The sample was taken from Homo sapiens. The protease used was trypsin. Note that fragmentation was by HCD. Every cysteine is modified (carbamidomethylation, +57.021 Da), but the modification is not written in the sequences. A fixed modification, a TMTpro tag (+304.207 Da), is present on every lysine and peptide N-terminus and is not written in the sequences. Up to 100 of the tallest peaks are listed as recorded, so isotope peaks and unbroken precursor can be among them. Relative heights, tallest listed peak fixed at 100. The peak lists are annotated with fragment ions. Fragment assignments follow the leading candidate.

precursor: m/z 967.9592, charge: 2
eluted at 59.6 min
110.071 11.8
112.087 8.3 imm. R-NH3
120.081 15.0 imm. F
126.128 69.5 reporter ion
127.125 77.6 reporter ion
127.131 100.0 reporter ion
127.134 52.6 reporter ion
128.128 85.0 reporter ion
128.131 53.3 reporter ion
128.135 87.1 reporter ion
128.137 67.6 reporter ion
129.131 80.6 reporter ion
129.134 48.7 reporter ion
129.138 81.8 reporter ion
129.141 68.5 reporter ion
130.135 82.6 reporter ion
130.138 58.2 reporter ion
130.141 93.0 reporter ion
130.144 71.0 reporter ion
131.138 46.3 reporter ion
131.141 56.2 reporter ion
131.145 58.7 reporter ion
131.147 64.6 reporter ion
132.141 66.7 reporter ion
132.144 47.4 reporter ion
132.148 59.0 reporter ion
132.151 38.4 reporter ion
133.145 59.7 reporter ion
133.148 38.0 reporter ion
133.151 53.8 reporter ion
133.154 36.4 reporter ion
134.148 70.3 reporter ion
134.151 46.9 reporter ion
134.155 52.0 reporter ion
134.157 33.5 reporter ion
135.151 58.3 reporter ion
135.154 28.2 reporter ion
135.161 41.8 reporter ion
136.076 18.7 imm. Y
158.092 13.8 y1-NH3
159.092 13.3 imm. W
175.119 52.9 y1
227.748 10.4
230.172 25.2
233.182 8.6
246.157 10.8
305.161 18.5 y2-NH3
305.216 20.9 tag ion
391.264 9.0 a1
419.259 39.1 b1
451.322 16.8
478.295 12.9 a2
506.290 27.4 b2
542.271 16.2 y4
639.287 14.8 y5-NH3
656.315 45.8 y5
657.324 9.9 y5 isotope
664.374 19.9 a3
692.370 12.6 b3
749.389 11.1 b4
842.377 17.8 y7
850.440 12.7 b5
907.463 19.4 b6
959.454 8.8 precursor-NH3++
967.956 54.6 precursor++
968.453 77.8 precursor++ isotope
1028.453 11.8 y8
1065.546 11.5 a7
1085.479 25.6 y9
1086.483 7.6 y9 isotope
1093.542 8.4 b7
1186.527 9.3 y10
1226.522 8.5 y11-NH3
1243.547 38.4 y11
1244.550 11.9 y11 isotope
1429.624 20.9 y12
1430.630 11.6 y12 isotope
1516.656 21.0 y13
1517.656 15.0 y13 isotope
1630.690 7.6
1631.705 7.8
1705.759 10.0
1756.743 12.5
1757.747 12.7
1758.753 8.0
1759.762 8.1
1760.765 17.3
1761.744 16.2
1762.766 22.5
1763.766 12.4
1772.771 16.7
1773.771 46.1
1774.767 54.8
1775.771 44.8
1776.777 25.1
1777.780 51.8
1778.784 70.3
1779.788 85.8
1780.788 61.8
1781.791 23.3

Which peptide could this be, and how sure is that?
NSWGTGWGENGYFR
Match confidence: very high